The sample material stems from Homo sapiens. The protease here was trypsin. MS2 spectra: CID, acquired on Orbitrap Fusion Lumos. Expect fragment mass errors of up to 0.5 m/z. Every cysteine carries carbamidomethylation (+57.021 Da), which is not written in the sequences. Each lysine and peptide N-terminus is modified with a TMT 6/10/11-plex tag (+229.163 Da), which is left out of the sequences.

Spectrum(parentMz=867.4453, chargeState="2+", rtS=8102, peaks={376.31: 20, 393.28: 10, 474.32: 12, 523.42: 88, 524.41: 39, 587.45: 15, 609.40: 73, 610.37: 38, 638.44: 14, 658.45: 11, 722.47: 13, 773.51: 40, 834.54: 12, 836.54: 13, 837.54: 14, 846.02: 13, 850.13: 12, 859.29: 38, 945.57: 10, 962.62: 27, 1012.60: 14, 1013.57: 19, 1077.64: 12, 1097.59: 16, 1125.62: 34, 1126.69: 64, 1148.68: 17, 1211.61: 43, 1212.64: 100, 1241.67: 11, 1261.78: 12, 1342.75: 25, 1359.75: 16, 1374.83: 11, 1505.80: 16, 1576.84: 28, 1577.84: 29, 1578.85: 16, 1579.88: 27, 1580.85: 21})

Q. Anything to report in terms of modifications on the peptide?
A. Modifications to report: none.

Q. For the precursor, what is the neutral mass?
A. Result 1732.876 Da; calc: (m/z − 1.00728) × 2.

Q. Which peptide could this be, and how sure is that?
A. YTDINMEDFK [99%]

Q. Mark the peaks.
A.
376.31 → y1
393.28 → b1
523.42 → y2
524.41 → y2 isotope
609.40 → b3
610.37 → b3 isotope
638.44 → y3
722.47 → b4
836.54 → b5
1012.60 → y6
1125.62 → y7
1211.61 → b8

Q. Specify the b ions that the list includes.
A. b1, b3, b4, b5 and b8.

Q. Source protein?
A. DNA topoisomerase 2-binding protein 1 (TOPBP1, Q92547), residues 187 to 196.

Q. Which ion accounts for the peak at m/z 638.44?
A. Assignment for m/z 638.44: y3, i.e. the last 3 residues (DFK), charge 1+.

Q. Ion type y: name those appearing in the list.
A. y1, y2, y3, y6 and y7.